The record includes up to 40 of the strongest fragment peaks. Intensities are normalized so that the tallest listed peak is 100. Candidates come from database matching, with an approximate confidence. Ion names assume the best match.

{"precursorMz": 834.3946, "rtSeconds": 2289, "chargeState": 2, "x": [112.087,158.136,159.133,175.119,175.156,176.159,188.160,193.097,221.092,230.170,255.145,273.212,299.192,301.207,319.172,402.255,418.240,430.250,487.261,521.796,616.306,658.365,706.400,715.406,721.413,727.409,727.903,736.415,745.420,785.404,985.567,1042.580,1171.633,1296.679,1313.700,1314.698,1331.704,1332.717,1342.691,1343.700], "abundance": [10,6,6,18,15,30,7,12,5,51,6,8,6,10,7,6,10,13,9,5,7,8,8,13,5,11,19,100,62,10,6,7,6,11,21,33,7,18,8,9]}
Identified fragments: 175.119 y1 +R, 319.172 y3 +GS, 418.240 y4 +V, 301.207 b1 +[+229.1629]-A, 430.250 b2 +E, 487.261 y5-H3PO4, 616.306 y6-H3PO4, 985.567 b5-H3PO4, 273.212 a1, 402.255 a2, 785.404 precursor-H3PO4^2, 112.087 imm R-NH3, 230.170 intact tag
Putative peptide: [+229.1629]-AES[+79.9663]K[+229.1629]ES[+79.9663]VGSR (very strong)
Modifications: a TMT 6/10/11-plex tag on the N-terminus, phosphorylation on S3, a TMT 6/10/11-plex tag on K4 and phosphorylation on S6
Formula: C57[13C]8H114N16[15N]2O28P2
Monoisotopic mass: 1666.7734 Da
Error: +0.7 ppm
Matched intensity: 27%
Bonds covered: 5 of 9
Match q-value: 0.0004
Species: Homo sapiens
Residues the ladder does not order: S3-S6, G8-S9

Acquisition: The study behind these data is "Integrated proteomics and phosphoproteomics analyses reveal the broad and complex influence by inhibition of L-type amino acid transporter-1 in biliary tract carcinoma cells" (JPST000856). Sampled organism(s): Homo sapiens. Experimental condition: strain: KKU-100; material: biliary tract cancer cells; extract: IMAC phosphopeptide enrichment. Proteolytic enzyme: trypsin. Acquisition was done on Q Exactive.